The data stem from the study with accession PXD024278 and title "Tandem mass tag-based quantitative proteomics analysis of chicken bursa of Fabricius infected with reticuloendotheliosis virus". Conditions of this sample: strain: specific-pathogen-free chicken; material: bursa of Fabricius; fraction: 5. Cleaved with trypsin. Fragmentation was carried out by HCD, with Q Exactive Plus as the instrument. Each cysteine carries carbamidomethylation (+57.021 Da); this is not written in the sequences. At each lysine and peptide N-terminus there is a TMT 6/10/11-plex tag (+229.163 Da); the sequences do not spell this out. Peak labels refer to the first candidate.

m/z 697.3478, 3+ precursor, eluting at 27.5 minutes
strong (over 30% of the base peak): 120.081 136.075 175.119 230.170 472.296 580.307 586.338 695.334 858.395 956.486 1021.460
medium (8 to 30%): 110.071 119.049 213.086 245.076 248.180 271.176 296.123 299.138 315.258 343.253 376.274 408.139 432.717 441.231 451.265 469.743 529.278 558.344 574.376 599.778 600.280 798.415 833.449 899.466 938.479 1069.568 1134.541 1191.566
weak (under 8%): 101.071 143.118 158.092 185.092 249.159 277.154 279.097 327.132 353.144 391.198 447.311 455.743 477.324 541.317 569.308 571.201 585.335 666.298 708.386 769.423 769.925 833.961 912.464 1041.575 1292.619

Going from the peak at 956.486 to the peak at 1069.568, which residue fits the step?
They sit 113.082 apart, and that matches leucine or isoleucine (L/I) (residue mass 113.084).

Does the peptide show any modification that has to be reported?
No, none to report.

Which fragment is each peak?
175.119 y1 +R; 451.265 y3 +YL; 580.307 y4 +E; 695.334 y5 +D; 858.395 y6 +Y; 1021.460 y7 +Y; 1134.541 y8 +L; 1191.566 y9 +G; 1292.619 y10 +T; 343.253 b1 +I; 472.296 b2 +E; 586.338 b3 +N; 798.415 b5 +PD; 899.466 b6 +T; 956.486 b7 +G; 1069.568 b8 +L; 158.092 y1-NH3; 271.176 y2-NH3; 569.308 b3-NH3; 938.479 b7-H2O; 315.258 a1; 558.344 a3; 1041.575 a8; 185.092 int(PD-CO); 213.086 int(PD); 245.076 int(DE); 249.159 int(LY-CO); 277.154 int(LY); 279.097 int(YD); 299.138 int(YY-CO); 327.132 int(YY); 408.139 int(YDE); 571.201 int(YYDE); 136.075 Y immonium; 230.170 whole tag

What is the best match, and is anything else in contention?
IENPDTGLYYDEYLR [firm, 99%]

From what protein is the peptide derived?
Nucleobindin 2 (NUCB2, A0A8V0ZSE1), residues 48 to 62 (other genes whose proteins hold it: 1).

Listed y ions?
y1, y3, y4, y5, y6, y7, y8, y9 and y10.

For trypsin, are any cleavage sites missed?
The peptide contains none.